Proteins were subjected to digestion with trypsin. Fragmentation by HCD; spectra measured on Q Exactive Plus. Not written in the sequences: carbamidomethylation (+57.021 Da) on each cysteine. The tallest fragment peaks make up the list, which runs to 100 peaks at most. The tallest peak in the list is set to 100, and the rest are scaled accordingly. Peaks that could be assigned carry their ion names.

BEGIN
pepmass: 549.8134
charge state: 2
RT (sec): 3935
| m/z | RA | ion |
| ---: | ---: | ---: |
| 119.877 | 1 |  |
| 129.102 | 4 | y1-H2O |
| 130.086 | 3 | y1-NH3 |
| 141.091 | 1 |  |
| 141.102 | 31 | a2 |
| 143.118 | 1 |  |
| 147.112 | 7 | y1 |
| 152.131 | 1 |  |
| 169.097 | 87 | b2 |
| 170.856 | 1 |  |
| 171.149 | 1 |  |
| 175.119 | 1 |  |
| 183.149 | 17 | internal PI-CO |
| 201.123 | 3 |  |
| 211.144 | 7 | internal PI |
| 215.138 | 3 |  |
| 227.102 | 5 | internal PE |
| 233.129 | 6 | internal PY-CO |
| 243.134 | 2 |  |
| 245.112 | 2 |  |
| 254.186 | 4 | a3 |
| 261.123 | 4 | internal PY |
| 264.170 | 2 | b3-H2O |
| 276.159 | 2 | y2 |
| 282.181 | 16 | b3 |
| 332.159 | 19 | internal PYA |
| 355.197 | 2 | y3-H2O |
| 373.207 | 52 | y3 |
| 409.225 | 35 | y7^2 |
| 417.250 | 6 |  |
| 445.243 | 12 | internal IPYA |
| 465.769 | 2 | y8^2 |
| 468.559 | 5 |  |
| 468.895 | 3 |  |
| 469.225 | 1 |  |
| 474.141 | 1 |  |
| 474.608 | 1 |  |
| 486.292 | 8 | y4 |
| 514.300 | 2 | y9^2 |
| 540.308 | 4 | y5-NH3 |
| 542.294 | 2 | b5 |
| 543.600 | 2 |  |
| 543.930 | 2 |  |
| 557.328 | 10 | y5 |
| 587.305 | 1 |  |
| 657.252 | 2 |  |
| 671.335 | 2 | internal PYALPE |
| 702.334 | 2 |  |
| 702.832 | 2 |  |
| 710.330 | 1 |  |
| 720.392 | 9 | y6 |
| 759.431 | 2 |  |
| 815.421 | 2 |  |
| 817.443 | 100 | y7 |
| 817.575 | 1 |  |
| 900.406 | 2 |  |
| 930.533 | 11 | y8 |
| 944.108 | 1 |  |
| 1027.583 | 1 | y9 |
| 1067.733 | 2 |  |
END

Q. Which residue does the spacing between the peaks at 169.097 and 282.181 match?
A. The separation is 113.084, consistent with leucine or isoleucine (L/I) at residue mass 113.084.

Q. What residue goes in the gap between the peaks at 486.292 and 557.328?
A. Gap 71.036: alanine (A), residue mass 71.037.

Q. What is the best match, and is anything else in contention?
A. APIPYALPEK
P(correct): 99%

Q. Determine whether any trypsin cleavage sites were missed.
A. No.